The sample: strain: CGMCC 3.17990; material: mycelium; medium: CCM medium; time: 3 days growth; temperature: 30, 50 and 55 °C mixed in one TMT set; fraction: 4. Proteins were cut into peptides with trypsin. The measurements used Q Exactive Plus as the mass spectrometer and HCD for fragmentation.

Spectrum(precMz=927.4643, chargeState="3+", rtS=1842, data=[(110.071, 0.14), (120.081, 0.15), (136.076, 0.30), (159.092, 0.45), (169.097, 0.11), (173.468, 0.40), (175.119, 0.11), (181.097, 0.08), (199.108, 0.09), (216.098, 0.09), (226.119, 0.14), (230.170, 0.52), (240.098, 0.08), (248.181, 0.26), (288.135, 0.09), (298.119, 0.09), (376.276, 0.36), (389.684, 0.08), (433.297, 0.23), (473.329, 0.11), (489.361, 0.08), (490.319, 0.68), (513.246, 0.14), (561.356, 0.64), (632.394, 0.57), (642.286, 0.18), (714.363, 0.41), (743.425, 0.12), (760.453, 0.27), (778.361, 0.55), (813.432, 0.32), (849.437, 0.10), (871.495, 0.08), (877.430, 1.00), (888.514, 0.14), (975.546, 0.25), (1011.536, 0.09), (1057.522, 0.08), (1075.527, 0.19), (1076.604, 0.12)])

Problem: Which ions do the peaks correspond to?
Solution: 376.276 (y1); 433.297 (y2); 490.319 (y3); 561.356 (y4); 632.394 (y5); 760.453 (y6); 888.514 (y7); 975.546 (y8); 778.361 (b5); 877.430 (b6); 1075.527 (b8); 743.425 (y6-NH3); 714.363 (b5-CH4SO); 813.432 (b6-CH4SO); 1011.536 (b8-CH4SO); 1057.522 (b8-H2O); 849.437 (a6); 181.097 (PT-H2O internal); 199.108 (PT internal); 216.098 (SQ internal); 288.135 (TW internal); 513.246 (PTWQ internal); 642.286 (PTWQE internal); 159.092 (imm W); 230.170 (tag ion)

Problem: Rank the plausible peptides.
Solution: (+229.16)-TGM(+15.99)QDVPTWQEWTSQQAAGGK(+229.16)
Assignment confidence: 99%